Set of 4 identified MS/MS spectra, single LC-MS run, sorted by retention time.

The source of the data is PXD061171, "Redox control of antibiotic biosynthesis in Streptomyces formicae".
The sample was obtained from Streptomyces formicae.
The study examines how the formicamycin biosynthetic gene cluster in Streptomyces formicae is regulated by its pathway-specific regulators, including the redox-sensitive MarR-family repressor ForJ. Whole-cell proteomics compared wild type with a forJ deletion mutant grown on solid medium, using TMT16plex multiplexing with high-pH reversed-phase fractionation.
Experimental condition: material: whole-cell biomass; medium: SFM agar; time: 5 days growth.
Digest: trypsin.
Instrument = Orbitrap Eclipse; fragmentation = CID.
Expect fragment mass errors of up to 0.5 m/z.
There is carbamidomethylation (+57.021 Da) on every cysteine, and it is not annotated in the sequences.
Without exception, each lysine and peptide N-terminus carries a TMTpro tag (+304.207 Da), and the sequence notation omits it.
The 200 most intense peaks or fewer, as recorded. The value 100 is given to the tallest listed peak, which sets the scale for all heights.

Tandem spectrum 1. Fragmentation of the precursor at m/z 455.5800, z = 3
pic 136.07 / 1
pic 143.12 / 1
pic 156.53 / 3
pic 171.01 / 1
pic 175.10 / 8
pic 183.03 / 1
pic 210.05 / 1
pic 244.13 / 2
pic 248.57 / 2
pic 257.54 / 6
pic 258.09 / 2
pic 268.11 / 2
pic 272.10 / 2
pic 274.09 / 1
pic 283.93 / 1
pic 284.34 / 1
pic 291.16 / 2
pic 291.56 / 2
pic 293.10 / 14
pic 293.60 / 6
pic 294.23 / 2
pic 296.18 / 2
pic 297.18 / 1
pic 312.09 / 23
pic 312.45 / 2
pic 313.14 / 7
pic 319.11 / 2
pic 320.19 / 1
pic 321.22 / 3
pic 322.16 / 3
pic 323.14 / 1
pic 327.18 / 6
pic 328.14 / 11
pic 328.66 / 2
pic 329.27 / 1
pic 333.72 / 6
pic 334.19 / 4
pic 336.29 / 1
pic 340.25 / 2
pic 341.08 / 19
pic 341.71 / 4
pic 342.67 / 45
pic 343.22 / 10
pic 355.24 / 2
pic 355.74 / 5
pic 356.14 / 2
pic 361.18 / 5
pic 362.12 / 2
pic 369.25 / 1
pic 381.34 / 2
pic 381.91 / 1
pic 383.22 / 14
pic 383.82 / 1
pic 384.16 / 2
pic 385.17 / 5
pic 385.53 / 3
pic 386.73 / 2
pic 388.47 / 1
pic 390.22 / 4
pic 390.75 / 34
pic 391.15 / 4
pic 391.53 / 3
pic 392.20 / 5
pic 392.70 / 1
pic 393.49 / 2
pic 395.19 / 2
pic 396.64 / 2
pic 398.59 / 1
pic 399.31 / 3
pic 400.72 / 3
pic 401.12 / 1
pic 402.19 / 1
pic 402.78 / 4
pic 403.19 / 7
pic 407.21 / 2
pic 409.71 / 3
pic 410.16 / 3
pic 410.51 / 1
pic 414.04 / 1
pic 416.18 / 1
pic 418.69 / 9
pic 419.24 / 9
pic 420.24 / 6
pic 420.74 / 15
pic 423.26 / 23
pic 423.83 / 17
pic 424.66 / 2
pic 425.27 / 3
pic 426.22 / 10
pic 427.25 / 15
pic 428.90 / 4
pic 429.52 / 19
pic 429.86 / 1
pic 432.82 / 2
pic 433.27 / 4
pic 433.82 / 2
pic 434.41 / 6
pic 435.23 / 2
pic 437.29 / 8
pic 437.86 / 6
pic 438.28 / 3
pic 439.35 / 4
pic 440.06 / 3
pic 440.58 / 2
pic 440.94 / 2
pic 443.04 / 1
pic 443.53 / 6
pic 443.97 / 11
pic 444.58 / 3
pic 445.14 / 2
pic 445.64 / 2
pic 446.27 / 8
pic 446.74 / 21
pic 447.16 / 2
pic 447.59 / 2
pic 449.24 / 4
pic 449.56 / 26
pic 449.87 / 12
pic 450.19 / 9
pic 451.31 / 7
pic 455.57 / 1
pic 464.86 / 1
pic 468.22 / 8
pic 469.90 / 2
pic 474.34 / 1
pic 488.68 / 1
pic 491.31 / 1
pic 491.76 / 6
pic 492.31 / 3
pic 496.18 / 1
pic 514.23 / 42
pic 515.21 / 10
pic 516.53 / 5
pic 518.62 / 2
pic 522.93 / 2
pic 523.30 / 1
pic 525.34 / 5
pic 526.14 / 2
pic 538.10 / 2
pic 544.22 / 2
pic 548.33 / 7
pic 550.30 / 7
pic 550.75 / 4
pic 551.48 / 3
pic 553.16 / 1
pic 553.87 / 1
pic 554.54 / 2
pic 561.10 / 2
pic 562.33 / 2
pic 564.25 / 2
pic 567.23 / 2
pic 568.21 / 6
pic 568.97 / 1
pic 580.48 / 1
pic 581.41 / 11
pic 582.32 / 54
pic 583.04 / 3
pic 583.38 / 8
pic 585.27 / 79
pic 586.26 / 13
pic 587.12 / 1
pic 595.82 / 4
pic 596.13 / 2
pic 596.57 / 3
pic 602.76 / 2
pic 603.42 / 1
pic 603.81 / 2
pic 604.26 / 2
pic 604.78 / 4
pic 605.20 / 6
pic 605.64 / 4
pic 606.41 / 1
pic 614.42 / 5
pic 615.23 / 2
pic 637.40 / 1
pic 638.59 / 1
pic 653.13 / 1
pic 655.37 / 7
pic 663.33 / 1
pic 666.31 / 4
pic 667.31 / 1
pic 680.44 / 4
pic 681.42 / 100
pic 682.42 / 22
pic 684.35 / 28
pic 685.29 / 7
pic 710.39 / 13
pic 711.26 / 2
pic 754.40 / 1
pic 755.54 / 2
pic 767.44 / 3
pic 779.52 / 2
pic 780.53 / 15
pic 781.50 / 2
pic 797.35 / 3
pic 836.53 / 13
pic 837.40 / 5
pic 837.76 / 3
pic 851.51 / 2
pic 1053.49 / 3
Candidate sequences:
1. GYGVVASDHR: 0.99
Mods: only the fixed ones; Organism: Streptomyces formicae; Residues whose order the peaks leave open: G1-Y2
Peak identities:
  175.10 y1
  293.10 y5^2+
  312.09 y2
  342.67 y6^2+
  383.22 y7-H2O^2+
  390.75 b5^2+
  420.74 y8^2+
  426.22 b6^2+
  427.25 y3
  449.56 precursor-H2O^3+
  514.23 y4
  515.21 y4 isotope
  525.34 b2
  582.32 b3
  585.27 y5
  586.26 y5 isotope
  681.42 b4
  682.42 b4 isotope
  684.35 y6
  685.29 y6 isotope
  780.53 b5
  781.50 b5 isotope
  1053.49 b8

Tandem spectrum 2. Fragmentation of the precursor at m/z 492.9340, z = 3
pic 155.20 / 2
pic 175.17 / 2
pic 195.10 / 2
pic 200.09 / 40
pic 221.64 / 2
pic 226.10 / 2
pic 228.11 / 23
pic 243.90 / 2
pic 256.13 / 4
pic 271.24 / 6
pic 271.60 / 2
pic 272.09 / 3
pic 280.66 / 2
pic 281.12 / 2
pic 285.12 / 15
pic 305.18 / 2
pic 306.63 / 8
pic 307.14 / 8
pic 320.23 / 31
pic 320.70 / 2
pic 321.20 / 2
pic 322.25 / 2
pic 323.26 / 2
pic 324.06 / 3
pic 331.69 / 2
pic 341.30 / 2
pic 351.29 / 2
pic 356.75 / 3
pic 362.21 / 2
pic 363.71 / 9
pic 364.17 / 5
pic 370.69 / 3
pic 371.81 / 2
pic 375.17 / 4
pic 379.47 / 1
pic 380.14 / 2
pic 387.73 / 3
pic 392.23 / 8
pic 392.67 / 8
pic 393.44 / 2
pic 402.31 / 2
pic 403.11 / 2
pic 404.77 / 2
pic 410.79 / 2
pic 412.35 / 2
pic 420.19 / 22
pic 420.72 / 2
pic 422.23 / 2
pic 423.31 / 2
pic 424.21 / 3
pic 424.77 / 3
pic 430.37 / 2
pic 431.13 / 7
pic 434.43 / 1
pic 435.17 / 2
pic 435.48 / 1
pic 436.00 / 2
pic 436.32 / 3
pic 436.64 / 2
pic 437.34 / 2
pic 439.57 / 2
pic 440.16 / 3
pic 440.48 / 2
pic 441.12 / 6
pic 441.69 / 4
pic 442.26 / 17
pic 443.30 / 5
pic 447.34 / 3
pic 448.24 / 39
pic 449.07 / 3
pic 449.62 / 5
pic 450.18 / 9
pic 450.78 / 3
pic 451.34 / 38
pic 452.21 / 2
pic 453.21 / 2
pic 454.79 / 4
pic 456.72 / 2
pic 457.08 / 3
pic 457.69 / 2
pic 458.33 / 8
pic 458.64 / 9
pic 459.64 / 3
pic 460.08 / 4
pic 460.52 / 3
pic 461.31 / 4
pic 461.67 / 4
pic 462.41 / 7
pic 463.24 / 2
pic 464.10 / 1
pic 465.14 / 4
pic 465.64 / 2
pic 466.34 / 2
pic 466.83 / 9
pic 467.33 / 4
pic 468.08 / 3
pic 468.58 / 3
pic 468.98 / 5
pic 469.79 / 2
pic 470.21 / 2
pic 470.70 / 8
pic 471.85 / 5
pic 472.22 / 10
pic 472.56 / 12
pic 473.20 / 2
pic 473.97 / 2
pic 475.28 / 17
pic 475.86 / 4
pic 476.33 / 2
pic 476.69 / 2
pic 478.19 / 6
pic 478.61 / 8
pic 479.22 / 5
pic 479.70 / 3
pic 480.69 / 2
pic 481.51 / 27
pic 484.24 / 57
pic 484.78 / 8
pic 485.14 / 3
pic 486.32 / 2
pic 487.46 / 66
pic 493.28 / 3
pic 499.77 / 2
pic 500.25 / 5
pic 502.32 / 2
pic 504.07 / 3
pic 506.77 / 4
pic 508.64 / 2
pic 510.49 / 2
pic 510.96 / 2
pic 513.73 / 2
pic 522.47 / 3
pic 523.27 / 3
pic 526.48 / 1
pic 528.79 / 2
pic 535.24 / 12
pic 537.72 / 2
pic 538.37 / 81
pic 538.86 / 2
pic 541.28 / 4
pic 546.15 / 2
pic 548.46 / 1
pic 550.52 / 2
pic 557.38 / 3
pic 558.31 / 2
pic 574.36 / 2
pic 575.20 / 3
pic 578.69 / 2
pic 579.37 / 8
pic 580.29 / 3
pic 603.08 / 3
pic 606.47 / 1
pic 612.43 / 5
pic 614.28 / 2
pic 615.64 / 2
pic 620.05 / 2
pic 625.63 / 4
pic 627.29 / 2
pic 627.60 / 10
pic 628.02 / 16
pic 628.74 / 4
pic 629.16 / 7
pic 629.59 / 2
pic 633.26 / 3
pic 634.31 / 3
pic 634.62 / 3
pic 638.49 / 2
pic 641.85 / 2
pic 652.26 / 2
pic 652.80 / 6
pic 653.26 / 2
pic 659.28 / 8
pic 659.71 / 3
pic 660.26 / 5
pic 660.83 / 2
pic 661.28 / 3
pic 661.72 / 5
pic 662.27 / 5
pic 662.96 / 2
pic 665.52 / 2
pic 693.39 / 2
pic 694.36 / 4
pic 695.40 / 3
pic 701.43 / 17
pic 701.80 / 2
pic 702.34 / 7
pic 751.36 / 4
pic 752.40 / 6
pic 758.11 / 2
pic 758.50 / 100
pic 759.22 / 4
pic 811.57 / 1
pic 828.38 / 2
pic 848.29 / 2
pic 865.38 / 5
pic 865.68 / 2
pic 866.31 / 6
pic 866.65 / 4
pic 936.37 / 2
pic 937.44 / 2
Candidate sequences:
1. HVANGDGFVTR: 0.90
Mods: only the fixed ones; Residues whose order the peaks leave open: F8-R11
Peak identities:
  306.63 b3^2+
  363.71 b4^2+
  392.23 b5^2+
  442.26 b1
  443.30 b1 isotope
  450.18 b6^2+
  478.61 b7^2+
  541.28 b2
  579.37 y5
  580.29 y5 isotope
  612.43 b3
  694.36 y6
  751.36 y7
  865.38 y8

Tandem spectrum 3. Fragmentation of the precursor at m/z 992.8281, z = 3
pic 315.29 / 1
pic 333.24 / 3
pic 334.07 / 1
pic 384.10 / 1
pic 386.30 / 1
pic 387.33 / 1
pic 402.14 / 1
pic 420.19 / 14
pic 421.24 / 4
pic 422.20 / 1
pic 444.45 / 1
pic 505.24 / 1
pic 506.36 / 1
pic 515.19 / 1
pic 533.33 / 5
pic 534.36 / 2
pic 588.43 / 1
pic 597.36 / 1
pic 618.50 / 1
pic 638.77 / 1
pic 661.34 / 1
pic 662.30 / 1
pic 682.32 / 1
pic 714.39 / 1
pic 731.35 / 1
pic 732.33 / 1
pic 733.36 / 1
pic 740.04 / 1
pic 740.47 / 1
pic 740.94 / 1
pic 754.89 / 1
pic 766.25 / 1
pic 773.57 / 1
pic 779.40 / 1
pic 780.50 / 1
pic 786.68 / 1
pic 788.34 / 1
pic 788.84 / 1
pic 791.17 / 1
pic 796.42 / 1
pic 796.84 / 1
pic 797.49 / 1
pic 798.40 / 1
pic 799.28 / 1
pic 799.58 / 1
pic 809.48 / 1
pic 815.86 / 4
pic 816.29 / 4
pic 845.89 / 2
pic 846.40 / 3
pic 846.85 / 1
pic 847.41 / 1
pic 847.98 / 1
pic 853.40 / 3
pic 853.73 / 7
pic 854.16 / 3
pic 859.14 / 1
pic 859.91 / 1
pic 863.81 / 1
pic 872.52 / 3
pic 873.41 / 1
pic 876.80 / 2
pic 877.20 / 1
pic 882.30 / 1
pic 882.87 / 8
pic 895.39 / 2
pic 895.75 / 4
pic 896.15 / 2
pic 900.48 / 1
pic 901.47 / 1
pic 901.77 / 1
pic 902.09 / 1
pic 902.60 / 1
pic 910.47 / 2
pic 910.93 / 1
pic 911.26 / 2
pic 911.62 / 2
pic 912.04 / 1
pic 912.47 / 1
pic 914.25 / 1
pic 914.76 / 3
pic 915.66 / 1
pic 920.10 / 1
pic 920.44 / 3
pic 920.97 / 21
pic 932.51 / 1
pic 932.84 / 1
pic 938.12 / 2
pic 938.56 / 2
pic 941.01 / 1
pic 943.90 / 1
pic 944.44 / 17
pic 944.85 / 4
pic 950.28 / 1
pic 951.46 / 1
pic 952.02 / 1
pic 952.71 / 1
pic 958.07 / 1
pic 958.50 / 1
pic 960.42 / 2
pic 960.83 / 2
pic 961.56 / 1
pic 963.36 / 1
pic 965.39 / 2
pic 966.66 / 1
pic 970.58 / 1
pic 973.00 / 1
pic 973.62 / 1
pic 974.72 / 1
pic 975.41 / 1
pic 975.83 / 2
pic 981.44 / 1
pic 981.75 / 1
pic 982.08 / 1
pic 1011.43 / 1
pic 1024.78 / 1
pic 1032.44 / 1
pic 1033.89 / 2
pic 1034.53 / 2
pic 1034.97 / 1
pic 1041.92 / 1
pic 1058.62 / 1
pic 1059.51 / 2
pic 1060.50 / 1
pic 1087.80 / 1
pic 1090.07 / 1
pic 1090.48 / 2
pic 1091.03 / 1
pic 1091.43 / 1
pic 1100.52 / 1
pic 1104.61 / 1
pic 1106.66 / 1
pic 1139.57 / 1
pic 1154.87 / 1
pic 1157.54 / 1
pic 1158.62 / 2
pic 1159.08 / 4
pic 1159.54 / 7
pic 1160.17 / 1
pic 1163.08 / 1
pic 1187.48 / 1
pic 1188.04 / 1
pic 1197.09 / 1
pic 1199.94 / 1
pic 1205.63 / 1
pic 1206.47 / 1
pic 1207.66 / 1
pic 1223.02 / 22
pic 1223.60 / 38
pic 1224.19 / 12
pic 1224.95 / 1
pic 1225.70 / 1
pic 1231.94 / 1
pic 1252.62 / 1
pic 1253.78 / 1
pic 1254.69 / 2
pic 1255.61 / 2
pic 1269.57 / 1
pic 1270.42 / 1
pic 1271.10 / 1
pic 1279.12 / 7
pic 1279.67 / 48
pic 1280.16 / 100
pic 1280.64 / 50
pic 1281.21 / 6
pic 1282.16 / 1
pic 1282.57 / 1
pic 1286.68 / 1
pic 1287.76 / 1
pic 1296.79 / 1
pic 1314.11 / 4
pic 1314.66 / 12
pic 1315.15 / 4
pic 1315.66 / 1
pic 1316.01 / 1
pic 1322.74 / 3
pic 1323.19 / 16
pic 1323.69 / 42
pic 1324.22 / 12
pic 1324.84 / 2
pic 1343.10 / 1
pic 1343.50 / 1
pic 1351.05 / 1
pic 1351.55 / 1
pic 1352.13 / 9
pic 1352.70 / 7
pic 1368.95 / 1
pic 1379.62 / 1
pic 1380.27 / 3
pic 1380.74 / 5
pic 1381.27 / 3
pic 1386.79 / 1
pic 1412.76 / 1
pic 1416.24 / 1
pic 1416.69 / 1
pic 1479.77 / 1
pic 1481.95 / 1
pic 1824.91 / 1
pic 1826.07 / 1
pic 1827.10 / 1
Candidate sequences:
1. TEDEPDLTSGELVEVFLHGALSGGAE: 0.90
Mods: only the fixed ones; Organism: Streptomyces formicae; Residues whose order the peaks leave open: T1-F16, L17-A20, G23-E26
Peak identities:
  333.24 y4
  420.19 y5
  421.24 y5 isotope
  533.33 y6
  534.36 y6 isotope
  911.62 y10
  1223.02 b20^2+
  1279.12 b21^2+
  1322.74 b22^2+

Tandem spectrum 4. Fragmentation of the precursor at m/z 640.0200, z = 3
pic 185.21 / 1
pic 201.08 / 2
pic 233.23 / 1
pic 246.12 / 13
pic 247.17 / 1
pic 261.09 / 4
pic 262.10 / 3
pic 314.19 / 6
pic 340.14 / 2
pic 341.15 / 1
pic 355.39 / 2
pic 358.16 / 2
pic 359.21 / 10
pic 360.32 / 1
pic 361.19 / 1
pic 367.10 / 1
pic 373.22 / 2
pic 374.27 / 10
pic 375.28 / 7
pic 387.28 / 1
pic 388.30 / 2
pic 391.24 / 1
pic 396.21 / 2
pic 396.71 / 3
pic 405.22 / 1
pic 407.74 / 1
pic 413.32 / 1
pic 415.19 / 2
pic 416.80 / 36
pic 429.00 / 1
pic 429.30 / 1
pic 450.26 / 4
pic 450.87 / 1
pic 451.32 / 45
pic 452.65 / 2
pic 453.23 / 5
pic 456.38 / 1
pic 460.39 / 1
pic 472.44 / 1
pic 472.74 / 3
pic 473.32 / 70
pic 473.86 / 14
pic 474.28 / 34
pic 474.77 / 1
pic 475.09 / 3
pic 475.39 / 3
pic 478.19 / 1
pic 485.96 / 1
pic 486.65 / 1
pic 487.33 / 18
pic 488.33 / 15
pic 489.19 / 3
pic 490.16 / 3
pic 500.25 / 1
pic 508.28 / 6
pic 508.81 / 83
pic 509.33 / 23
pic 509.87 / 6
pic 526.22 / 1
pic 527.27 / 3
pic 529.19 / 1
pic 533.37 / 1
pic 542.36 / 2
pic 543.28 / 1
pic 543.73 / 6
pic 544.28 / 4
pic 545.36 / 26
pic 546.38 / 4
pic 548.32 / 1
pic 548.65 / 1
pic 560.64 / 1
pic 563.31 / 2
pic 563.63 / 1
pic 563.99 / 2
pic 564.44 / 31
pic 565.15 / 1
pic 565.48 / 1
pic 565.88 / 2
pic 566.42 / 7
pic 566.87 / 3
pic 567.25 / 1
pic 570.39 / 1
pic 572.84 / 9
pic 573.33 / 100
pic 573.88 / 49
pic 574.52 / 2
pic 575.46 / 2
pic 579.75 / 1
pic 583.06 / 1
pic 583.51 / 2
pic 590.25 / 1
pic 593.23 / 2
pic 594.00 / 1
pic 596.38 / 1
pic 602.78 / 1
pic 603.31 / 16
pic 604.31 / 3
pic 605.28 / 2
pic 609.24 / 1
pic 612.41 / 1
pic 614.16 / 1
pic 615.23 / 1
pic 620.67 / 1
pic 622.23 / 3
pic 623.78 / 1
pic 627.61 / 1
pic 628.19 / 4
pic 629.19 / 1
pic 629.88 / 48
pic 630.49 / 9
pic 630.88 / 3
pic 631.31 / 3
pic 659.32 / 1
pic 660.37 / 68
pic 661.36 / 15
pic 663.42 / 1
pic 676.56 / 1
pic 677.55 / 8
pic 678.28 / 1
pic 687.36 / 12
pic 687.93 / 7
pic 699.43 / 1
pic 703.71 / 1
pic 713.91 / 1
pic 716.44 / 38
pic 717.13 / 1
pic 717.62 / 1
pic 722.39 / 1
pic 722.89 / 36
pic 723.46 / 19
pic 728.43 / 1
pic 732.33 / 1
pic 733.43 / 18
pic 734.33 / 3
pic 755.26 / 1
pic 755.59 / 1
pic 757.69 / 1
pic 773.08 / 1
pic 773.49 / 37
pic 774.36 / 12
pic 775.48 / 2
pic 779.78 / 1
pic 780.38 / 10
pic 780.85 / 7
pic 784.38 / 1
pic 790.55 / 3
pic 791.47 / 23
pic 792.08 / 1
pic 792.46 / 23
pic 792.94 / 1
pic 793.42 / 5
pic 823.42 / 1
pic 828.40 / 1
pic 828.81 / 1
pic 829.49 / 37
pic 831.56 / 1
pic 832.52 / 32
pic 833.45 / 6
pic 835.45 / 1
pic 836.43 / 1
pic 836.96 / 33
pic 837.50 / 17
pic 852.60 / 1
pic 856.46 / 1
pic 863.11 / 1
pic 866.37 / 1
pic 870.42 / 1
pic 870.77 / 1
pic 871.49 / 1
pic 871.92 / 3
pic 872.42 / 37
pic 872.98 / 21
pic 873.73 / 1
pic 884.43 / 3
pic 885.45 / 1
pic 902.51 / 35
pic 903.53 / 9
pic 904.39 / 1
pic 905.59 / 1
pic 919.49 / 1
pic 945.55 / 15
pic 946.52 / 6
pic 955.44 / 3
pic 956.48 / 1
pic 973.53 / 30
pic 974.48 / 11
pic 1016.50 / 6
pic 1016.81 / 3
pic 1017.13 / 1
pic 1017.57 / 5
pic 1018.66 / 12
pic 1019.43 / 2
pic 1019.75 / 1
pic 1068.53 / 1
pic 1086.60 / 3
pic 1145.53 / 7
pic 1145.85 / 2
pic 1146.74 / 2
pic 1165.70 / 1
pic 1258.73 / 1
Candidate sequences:
1. DLAEVLAELDADLAR: 0.99
Mods: only the fixed ones; Organism: Streptomyces formicae; Residues whose order the peaks leave open: D1-E4
Peak identities:
  246.12 y2
  359.21 y3
  360.32 y3 isotope
  416.80 b5^2+
  474.28 y4
  487.33 y9^2+
  508.81 b7^2+
  545.36 y5
  546.38 y5 isotope
  564.44 b8-H2O^2+
  573.33 b8^2+
  629.88 b9^2+
  660.37 y6
  661.36 y6 isotope
  687.36 b10^2+
  722.89 b11^2+
  733.43 b4
  734.33 b4 isotope
  773.49 y7
  774.36 y7 isotope
  780.38 b12^2+
  832.52 b5
  833.45 b5 isotope
  836.96 b13^2+
  872.42 b14^2+
  902.51 y8
  903.53 y8 isotope
  945.55 b6
  946.52 b6 isotope
  973.53 y9
  974.48 y9 isotope
  1086.60 y10